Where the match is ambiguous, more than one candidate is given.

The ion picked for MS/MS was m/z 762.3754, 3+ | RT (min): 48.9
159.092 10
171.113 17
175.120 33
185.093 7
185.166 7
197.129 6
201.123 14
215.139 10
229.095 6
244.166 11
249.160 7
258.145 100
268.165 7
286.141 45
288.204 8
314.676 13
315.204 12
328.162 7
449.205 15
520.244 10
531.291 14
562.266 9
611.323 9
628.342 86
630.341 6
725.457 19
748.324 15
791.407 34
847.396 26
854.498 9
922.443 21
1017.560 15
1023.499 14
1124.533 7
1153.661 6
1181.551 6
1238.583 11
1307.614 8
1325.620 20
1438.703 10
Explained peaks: [(175.120, "y1"), (531.291, "y5"), (628.342, "y6"), (314.676, "y6(2+)"), (791.407, "y7"), (922.443, "y8"), (1023.499, "y9"), (1124.533, "y10"), (1238.583, "y12"), (1325.620, "y13"), (1438.703, "y14"), (286.141, "b2"), (449.205, "b3"), (520.244, "b4"), (748.324, "b6"), (847.396, "b7"), (611.323, "y6-17"), (1307.614, "y13-18"), (258.145, "a2"), (171.113, "int. GI"), (201.123, "int. LS"), (229.095, "int. NN"), (268.165, "int. PGI"), (328.162, "int. NNV")]
Candidate sequences:
1. [+57.0215]-DLYANNVLSGGTTMYPGIADR [likely, 75%]
Neutral mass: 2284.104 Da

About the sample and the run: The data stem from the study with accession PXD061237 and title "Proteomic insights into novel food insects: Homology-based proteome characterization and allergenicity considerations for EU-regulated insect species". Experimental condition: material: dried whole insect powder. The digest was prepared with trypsin. Which instrument? Q Exactive HF.